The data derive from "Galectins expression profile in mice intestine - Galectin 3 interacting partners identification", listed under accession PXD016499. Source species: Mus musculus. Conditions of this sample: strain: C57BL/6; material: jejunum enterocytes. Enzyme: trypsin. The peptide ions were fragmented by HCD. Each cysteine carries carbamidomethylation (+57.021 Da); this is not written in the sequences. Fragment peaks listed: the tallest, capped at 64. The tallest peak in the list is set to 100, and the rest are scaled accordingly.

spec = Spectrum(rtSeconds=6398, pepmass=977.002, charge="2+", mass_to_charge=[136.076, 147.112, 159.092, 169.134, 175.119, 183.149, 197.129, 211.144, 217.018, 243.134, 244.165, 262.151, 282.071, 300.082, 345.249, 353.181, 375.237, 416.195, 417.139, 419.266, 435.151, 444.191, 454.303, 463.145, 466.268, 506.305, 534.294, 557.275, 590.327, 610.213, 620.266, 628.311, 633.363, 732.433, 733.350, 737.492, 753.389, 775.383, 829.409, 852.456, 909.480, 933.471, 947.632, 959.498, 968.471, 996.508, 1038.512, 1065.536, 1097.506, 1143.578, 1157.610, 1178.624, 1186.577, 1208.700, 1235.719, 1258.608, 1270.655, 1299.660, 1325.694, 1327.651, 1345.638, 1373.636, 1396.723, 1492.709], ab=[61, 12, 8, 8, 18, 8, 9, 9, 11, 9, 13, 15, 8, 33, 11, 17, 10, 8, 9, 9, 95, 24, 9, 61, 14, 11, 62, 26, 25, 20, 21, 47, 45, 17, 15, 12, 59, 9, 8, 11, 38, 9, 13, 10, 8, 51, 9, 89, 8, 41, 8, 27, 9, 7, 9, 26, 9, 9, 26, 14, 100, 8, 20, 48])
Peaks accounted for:
| m/z | ion |
|---|---|
| 175.12 | y1 |
| 416.20 | a4 |
| 444.19 | b4 |
| 506.31 | y4 |
| 557.28 | b5 |
| 628.31 | b6 |
| 775.38 | b7 |
| 968.47 | y8 |
| 1065.54 | y9 |
| 1178.62 | y10 |
| 1325.69 | y11 |
| 1396.72 | y12 |
Match: (+42.01)-LGACLAFLPEAFDFIAR, probability 85%; else none of these, probability 15%
Mods: acetylation on the N-terminus; Explained intensity: 21%; Backbone bonds with an ion: 8 of 16; Taxon: Mus musculus; Observed mass: 1951.989 Da; Order not fixed by the main ion series: L1-C4, E10-D13, F14-A16